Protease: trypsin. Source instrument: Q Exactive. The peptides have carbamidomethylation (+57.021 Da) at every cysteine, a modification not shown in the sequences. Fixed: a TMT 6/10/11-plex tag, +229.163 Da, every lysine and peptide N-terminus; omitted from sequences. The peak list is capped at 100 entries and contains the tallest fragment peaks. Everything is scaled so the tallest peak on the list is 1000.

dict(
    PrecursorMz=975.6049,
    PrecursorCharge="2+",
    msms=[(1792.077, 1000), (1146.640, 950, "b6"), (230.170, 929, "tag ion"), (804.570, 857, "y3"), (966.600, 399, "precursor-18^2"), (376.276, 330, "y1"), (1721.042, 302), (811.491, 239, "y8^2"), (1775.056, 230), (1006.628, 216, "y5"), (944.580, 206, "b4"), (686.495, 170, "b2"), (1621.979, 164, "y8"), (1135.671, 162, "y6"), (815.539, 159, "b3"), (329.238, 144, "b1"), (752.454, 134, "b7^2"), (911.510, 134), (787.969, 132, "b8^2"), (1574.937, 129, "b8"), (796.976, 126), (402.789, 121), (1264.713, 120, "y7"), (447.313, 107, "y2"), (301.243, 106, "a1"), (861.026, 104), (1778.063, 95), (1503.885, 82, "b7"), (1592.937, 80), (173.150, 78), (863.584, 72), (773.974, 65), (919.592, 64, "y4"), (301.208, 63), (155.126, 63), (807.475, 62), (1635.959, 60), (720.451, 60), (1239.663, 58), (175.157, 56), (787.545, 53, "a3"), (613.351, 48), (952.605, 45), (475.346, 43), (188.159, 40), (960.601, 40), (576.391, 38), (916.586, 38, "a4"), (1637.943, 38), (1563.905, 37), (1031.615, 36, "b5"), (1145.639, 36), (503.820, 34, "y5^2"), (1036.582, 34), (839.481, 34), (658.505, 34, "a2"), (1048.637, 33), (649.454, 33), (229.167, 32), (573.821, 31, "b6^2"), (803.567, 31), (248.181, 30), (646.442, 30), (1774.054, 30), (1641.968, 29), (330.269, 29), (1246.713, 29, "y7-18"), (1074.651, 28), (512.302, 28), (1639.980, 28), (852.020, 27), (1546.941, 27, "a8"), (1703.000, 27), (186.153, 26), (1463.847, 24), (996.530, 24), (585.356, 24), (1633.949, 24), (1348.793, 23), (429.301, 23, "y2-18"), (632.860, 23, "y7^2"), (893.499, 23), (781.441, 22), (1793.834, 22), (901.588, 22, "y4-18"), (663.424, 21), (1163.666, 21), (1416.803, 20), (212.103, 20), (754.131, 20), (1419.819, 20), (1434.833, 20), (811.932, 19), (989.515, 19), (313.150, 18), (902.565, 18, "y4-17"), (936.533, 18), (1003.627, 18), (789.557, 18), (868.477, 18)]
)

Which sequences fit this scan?
1. VKEESDKAK [0.99]